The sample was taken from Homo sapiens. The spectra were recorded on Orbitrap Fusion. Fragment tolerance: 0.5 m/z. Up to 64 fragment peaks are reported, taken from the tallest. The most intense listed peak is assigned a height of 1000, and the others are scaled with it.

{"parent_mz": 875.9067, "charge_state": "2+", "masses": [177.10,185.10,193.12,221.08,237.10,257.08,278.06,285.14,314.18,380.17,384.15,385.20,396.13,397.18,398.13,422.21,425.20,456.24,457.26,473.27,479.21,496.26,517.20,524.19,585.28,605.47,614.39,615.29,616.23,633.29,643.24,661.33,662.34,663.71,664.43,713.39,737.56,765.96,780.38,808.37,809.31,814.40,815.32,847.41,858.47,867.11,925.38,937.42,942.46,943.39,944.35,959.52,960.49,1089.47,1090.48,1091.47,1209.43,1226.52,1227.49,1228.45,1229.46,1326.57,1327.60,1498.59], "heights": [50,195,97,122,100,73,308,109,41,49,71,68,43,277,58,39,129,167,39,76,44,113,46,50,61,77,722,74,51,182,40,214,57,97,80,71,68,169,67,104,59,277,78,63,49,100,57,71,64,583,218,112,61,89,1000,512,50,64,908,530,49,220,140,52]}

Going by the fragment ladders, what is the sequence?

The precursor sits at m/z 875.9067 with charge 2+, so the neutral mass is 1749.799 Da.

y series read C-terminus first; origin at water plus a proton (19.018):
y? 185.10: +166.08 = a gap that this step does not resolve
y? 314.18: +129.08 = E
y? 385.20: +71.02 = A
y? 456.24: +71.04 = A
y? 585.28: +129.04 = E
y? 713.39: +128.11 = K/Q
y? 814.40: +101.01 = T
y? 943.39: +128.99 = E
y? 1090.48: +147.09 = F
y? 1227.49: +137.01 = H
y? 1326.57: +99.08 = V
Going from the last y ion to the whole peptide (MH+): 424.24 = a gap that this step does not resolve

We read the b series from the N-terminus, starting from a proton (1.007):
b2 221.08: +220.07 = a mass that would fit G + Y
b3 278.06: +56.98 = G
b4 425.20: +147.14 = F
b5 524.19: +98.99 = V
b6 661.33: +137.14 = H
b7 808.37: +147.04 = F
b8 937.42: +129.05 = E

These singly charged ions give only part of the sequence: [gap 220.07]GFVHFET(K/Q)EAAE[gap 166.08].

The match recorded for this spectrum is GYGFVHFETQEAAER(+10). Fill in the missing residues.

GY accounts for the 220.07 gap (calc. 220.085).
R(+10) accounts for the 166.08 gap (calc. 166.109).
Calculated mass 1749.799 Da; observed 1749.799 Da.

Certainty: 99%
Peak assignments: 185.10 is y1, 193.12 is a2, 221.08 is b2, 278.06 is b3, 314.18 is y2, 385.20 is y3, 397.18 is a4, 425.20 is b4, 456.24 is y4, 457.26 is y4 M+1, 496.26 is a5, 524.19 is b5, 585.28 is y5, 614.39 is y10++, 633.29 is a6, 643.24 is b6-H2O, 661.33 is b6, 662.34 is b6 M+1, 663.71 is y11++, 713.39 is y6, 737.56 is y12++, 765.96 is y13++, 780.38 is a7, 808.37 is b7, 809.31 is b7 M+1, 814.40 is y7, 815.32 is y7 M+1, 847.41 is y14++, 867.11 is p-H2O++, 925.38 is y8-H2O, 937.42 is b8, 943.39 is y8, 944.35 is y8 M+1, 1090.48 is y9, 1091.47 is y9 M+1, 1209.43 is y10-H2O, 1227.49 is y10, 1228.45 is y10 M+1, 1326.57 is y11, 1327.60 is y11 M+1